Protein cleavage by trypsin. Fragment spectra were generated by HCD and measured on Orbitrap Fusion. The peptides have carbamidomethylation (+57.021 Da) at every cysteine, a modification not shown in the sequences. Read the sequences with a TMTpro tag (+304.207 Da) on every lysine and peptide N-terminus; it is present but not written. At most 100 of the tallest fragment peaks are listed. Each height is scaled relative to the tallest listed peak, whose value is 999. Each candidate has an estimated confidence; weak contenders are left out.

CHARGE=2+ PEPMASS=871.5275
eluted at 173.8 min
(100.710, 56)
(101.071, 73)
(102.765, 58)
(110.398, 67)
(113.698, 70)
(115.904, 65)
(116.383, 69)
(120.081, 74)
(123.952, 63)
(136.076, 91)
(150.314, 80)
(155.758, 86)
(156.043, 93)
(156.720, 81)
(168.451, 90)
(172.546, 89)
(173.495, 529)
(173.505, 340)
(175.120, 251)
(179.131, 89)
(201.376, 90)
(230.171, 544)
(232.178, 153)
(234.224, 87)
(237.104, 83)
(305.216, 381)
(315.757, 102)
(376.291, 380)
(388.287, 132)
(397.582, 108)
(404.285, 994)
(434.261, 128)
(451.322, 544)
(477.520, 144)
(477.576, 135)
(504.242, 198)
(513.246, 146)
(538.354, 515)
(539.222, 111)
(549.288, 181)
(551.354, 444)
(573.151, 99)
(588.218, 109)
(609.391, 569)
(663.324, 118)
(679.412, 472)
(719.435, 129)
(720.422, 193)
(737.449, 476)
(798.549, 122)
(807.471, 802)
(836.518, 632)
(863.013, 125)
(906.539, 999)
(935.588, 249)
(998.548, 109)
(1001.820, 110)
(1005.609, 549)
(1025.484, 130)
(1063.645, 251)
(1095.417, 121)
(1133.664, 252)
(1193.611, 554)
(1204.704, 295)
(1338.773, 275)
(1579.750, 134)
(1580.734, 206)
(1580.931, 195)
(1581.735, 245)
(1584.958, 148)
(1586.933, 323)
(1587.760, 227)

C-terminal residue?
Lysine, i.e. K.

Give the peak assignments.
y1: 451.322
y2: 538.354
y3: 609.391
y4: 737.449
y5: 836.518
y6: 935.588
y7: 1063.645
y9: 1338.773
b1: 404.285
b2: 551.354
b3: 679.412
b4: 807.471
b5: 906.539
b6: 1005.609
b7: 1133.664
b8: 1204.704
y4-H2O: 719.435
y4-NH3: 720.422
a1: 376.291
prec-NH3^2+: 863.013
immonium Q: 101.071
immonium F: 120.081
cleaved tag: 305.216

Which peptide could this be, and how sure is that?
VFQQVVQASK
Chance of being right: 0.99